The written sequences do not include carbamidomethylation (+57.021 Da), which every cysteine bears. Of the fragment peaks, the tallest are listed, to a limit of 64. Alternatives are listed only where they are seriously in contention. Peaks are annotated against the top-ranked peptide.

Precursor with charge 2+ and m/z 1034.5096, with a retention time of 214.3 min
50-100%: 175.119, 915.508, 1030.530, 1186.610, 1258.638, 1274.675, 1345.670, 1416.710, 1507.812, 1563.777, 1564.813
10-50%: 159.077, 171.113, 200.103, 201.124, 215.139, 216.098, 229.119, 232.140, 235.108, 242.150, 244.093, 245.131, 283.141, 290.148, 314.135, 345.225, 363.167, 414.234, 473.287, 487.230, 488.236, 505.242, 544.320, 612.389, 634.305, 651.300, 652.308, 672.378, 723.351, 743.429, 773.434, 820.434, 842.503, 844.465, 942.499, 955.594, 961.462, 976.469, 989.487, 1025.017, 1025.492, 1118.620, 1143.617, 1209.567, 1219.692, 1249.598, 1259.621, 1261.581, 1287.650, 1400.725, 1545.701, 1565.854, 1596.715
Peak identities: 1345.670 = y13, 1416.710 = y14, 175.119 = y1, 1030.530 = y10, 1563.777 = y15, 915.508 = y9, 1258.638 = y12, 1143.617 = y11, 844.465 = y8, 773.434 = y7, 345.225 = y3, 232.140 = y2, 201.124 = internal DL-CO, 544.320 = y5, 652.308 = b6, 290.148 = b3, 363.167 = internal FSQ, 1025.492 = precursor-H2O++, 487.230 = b5-H2O, 473.287 = y4, 505.242 = b5, 216.098 = internal SQ, 672.378 = y6, 242.150 = internal QL, 723.351 = b7, 159.077 = internal AS, 200.103 = internal QA, 235.108 = internal FS, 171.113 = internal LG, 634.305 = b6-H2O, 229.119 = internal DL
Assignment: AAFSQFASDLDAATQAQLGR (confidence 0.99)
Modified residues: none; Chemical formula: C89H138N26O31; Precursor mass error: +1.2 ppm; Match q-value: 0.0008; Peptide ends: one end was not made by the enzyme; Order taken from the database: A1-F3, S4-Q5

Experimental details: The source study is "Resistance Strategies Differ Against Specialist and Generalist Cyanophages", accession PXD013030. Conditions of this sample: organism: Synechococcus; treatment: cyanophage infection. The proteins were cleaved with trypsin. Acquired on Q Exactive with HCD.